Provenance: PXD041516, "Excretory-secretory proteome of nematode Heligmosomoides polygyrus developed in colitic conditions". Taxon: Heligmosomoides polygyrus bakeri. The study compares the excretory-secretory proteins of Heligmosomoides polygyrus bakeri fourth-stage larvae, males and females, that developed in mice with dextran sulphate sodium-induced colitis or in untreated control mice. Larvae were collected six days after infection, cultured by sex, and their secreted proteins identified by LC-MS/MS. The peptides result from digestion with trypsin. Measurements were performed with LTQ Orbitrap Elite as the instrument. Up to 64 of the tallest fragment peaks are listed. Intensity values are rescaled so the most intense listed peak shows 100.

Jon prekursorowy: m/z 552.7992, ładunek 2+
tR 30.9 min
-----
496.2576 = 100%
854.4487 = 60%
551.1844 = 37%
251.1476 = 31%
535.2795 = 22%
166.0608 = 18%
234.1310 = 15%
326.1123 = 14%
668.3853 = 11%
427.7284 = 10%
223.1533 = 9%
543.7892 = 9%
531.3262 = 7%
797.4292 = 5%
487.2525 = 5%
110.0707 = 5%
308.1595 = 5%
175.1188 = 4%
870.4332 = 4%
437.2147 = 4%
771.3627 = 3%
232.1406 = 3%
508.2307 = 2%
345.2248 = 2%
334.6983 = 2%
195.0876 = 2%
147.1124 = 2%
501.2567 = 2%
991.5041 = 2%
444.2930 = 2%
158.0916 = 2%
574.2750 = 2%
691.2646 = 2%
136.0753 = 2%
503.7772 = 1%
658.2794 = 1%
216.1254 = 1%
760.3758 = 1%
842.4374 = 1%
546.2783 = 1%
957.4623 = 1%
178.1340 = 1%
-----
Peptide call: IHGEHSVIGR [0.99]
Chemical formula: C47H77N17O14
Monoisotopic mass: 1103.5836 Da
Matched intensity: 67%
Bonds covered: 9 of 9
From protein: Superoxide dismutase [Cu-Zn] (HPBE_LOCUS362, A0A183F2J9)
Taxon: Heligmosomoides polygyrus
Neutral mass: 1103.584 Da
Peak annotations:
Imm-H	110.0707
y1-NH3	158.0916
y1	175.1188
int HG	195.0876
a2	223.1533
y2	232.1406
b2	251.1476
y6++	334.6983
y3	345.2248
y8++	427.7284
b4	437.2147
y4	444.2930
y9-H2O++	487.2525
y9++	496.2576
y5	531.3262
precursor-H2O++	543.7892
a5	546.2783
b5	574.2750
y6	668.3853
b7	760.3758
y7	797.4292
y8	854.4487
y9	991.5041